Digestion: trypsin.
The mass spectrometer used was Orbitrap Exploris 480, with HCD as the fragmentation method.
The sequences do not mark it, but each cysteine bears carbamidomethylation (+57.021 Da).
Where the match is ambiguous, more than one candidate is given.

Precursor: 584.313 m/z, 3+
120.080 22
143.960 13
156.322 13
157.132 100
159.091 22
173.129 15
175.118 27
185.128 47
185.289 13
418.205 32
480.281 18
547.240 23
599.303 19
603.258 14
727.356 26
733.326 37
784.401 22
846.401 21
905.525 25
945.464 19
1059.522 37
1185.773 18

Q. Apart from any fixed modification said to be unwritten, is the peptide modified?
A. No.

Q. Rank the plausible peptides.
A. ALLGSLHNVLWEGADR
Estimated probability: 99%

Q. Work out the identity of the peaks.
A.
- 157.132: a2
- 159.091: immonium W
- 175.118: y1
- 185.128: b2
- 418.205: y4
- 547.240: y5
- 727.356: y13^2
- 733.326: y6
- 846.401: y7
- 905.525: b9
- 945.464: y8
- 1059.522: y9